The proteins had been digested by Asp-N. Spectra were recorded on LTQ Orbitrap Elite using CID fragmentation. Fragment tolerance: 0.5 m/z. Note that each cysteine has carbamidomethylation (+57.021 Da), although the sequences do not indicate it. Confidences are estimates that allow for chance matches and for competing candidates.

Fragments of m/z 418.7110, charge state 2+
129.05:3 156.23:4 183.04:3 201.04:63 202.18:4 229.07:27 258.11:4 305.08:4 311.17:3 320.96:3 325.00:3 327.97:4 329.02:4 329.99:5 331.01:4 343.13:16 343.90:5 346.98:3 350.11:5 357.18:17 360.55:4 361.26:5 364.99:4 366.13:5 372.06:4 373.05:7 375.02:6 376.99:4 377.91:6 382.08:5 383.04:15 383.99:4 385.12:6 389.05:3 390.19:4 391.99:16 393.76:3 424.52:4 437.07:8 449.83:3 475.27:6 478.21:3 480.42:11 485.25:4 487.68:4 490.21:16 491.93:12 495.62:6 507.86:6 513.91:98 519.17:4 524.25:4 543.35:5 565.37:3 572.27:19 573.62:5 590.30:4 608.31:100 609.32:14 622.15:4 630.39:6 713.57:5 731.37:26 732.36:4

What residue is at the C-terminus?
S (serine).

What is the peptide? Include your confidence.
DIKWSTS (high, 99%)

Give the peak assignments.
a2 at 201.04, b2 at 229.07, b3 at 357.18, b4 at 543.35, y5-H2O at 590.30, y5 at 608.31, y5 isotope at 609.32, b5 at 630.39, b6 at 731.37, b6 isotope at 732.36

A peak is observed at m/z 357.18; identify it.
Ion b3 is the peak at m/z 357.18: the first 3 residues (DIK), charge 1+.

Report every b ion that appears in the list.
b2, b3, b4, b5 and b6.

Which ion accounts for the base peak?
That peak, m/z 608.31, is y5: the last 5 residues (KWSTS), charge 1+.